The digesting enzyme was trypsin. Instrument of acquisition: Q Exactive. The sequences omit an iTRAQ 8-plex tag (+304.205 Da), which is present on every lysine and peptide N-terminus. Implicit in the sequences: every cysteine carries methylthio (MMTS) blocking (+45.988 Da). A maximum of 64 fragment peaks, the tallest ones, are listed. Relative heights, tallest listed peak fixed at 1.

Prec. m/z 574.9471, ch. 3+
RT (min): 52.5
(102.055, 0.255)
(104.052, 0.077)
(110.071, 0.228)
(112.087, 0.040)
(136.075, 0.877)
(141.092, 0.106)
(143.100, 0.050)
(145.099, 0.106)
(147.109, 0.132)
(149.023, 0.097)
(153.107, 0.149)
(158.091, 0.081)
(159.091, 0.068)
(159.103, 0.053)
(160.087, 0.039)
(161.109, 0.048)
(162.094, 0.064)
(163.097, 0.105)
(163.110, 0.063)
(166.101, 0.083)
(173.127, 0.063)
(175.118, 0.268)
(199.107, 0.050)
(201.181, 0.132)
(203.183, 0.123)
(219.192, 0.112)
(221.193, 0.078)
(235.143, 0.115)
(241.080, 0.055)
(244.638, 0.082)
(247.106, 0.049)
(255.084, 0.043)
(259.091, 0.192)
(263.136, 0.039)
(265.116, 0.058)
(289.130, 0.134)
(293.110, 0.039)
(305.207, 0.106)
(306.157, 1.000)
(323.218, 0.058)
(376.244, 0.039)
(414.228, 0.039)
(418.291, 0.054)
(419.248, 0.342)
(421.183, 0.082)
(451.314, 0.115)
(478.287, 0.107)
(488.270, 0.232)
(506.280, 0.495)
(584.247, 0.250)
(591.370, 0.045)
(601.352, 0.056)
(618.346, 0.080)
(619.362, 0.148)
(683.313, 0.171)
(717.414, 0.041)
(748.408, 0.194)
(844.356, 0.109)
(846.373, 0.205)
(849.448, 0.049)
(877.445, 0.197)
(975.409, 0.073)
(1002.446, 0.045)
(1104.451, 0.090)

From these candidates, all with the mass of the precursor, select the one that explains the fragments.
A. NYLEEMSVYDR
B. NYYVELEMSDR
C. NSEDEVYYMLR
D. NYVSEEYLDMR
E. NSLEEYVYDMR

Option E: NSLEEYVYDMR.

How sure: firm
Matched peaks: 175.118 (y1), 306.157 (y2), 421.183 (y3), 584.247 (y4), 683.313 (y5), 846.373 (y6), 975.409 (y7), 1104.451 (y8), 419.248 (b1), 506.280 (b2), 619.362 (b3), 748.408 (b4), 877.445 (b5), 158.091 (y1-NH3), 289.130 (y2-NH3), 488.270 (b2-H2O), 601.352 (b3-H2O), 478.287 (a2), 591.370 (a3), 849.448 (a5), 235.143 (internal YV-CO), 241.080 (internal EE-H2O), 259.091 (internal EE), 263.136 (internal YV), 265.116 (internal EY-CO), 293.110 (internal EY), 102.055 (immonium E), 104.052 (immonium M), 112.087 (immonium R-NH3), 136.075 (immonium Y)